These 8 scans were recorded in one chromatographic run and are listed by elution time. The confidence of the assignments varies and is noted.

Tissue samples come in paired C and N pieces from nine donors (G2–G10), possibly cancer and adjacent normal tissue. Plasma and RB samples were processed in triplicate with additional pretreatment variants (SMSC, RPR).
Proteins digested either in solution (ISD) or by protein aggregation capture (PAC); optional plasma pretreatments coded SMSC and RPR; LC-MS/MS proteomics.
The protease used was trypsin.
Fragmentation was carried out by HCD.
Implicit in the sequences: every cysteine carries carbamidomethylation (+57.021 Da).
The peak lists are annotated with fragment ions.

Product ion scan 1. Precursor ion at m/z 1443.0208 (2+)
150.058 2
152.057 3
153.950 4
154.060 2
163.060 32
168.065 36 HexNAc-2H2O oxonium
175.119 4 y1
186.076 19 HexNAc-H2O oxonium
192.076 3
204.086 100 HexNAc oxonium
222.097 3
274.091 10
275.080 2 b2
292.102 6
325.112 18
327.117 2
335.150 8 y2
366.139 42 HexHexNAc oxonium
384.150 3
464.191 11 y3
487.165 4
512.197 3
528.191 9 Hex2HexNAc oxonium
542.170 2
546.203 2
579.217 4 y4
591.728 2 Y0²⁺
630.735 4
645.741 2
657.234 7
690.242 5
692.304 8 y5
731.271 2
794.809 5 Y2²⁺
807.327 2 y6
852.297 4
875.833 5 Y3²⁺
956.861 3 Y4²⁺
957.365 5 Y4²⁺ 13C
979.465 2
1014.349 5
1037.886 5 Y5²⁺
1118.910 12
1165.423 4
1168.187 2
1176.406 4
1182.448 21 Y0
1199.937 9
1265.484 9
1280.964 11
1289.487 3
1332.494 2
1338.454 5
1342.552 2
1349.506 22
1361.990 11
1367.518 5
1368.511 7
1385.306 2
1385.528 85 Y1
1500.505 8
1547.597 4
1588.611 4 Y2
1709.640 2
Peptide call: NCTDIDECR carrying about 1703 Da of N-glycan of unsettled composition
Confidence in the match: 90%

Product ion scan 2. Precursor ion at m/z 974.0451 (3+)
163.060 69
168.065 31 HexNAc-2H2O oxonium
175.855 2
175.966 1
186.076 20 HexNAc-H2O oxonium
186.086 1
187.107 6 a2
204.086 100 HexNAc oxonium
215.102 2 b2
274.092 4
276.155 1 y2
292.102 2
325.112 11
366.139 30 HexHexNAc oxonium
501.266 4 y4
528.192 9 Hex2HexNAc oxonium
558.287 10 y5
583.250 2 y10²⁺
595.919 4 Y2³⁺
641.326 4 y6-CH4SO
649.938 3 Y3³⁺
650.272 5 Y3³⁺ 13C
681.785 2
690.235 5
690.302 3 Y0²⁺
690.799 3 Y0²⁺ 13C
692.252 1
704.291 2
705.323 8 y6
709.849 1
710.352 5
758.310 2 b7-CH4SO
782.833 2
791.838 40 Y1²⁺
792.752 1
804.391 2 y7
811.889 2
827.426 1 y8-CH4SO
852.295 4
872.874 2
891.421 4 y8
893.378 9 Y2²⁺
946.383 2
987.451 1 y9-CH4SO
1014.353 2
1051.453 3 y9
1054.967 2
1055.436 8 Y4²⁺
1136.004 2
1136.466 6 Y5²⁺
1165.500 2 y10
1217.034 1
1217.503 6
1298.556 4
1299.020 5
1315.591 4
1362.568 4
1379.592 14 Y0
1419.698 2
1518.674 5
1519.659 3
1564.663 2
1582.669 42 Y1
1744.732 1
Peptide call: DVNCSVM[+15.9949]GPQEK with an N-glycan of about 1541 Da, composition not settled
Confidence in the match: 90%

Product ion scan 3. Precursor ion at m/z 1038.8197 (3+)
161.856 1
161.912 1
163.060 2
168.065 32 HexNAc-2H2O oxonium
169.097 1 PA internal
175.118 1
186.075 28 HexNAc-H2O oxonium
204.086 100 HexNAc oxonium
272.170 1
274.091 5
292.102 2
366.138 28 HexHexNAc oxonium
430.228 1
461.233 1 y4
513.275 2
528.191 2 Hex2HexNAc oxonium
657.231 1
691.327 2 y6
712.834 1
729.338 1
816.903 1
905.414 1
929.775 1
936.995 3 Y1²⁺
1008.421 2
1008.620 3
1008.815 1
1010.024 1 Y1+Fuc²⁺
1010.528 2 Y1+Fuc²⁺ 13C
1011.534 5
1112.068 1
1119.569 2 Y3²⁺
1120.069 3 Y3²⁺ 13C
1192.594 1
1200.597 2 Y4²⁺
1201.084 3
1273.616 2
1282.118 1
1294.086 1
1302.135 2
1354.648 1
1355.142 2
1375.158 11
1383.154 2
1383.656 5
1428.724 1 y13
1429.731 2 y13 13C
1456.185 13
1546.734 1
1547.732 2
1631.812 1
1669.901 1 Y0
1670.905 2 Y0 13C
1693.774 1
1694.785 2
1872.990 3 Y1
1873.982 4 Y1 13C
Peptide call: KIPAINQTITEANEK carrying about 1445 Da of N-glycan of unsettled composition
Confidence in the match: 90%

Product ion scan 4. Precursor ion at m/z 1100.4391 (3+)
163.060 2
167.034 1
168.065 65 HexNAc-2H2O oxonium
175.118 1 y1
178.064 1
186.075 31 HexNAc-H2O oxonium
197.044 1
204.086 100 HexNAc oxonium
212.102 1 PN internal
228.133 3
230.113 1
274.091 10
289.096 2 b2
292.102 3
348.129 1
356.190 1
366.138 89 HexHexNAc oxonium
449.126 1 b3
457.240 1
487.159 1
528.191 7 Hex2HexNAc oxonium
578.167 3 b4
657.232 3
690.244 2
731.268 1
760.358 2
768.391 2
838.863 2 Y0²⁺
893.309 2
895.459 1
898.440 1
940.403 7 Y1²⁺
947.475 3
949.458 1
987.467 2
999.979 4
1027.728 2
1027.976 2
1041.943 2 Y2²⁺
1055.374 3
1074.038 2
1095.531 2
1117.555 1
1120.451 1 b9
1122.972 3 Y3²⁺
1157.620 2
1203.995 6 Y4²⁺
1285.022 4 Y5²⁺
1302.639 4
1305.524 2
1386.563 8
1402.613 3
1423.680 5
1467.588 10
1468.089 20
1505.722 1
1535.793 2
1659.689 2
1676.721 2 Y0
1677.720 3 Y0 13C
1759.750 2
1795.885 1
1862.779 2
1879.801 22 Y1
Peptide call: CQCEPGFQLGPNNR with an N-glycan of about 1623 Da, composition not settled
Confidence in the match: 90%

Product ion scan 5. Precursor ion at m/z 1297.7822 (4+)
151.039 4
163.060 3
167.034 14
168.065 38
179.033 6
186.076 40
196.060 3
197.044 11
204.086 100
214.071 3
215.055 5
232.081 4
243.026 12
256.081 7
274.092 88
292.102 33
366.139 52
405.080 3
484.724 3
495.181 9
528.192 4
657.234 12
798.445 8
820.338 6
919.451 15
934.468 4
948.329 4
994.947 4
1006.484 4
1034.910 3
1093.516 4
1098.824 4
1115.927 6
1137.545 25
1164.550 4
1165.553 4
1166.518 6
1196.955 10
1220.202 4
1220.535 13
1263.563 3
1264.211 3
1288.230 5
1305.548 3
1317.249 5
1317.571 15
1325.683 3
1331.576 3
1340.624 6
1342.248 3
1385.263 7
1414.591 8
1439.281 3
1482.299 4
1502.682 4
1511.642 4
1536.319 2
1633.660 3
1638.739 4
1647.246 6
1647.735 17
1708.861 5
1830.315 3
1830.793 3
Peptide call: no peptide assigned

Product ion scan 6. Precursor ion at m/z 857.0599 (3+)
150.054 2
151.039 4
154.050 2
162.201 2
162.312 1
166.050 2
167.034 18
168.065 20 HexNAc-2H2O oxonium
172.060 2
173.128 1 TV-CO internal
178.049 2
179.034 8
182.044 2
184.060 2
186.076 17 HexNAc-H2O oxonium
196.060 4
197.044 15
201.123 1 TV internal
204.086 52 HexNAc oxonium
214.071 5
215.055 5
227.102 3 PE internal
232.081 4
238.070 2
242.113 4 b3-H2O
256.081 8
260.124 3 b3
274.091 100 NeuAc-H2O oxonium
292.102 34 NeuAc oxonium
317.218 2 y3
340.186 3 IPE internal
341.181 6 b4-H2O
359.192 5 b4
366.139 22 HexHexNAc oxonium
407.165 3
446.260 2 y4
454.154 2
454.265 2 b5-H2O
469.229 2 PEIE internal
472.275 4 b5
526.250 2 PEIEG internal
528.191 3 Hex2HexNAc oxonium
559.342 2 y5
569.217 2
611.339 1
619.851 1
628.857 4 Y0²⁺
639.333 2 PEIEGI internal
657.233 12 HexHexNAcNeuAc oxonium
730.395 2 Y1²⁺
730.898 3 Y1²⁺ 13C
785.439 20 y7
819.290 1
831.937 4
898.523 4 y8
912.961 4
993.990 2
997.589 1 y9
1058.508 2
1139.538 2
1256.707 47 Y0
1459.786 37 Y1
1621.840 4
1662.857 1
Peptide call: SATVIPEIEGIK and O-linked sugar of composition HexNAc2Hex2NeuAc2 (+1312.455 Da), position not fixed by the fragments
Confidence in the match: 90%

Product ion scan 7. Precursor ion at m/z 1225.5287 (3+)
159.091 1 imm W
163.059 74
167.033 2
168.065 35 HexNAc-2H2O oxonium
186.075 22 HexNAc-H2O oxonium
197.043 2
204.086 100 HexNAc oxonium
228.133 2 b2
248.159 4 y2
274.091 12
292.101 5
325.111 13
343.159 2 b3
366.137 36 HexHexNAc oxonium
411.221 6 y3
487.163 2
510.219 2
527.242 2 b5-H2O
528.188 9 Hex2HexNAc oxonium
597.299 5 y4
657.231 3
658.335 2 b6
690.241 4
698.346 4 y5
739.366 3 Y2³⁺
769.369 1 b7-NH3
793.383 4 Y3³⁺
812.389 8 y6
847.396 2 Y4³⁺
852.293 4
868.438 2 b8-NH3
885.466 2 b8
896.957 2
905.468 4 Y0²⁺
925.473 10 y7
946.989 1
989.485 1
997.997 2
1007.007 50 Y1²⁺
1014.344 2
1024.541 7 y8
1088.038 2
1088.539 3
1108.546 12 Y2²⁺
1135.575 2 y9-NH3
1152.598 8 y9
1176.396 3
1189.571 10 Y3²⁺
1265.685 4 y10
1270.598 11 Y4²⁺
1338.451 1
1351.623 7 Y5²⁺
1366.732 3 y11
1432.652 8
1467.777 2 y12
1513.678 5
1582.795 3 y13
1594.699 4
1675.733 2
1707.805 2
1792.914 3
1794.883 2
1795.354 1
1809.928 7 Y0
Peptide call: LNDTTLQVLNTWYTK carrying about 1865 Da of N-glycan of unsettled composition
Confidence in the match: 90%

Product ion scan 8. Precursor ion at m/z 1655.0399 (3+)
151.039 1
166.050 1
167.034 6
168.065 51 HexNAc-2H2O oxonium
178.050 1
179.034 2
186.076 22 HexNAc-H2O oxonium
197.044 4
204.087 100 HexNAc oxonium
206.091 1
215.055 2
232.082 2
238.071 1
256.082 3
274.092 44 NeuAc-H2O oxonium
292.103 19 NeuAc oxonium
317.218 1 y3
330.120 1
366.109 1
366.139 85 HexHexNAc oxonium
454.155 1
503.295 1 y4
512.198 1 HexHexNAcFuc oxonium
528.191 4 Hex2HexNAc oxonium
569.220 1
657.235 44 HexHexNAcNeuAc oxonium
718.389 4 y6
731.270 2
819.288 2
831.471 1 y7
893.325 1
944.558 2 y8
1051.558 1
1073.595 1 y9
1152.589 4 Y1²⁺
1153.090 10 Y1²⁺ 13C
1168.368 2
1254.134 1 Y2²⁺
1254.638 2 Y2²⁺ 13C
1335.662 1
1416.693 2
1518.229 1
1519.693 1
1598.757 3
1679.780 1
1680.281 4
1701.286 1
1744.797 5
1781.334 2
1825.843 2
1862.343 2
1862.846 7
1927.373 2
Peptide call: VLSNNSDANLELINTWVAK plus an N-glycan near 2862 Da; its composition is open
Confidence in the match: 90%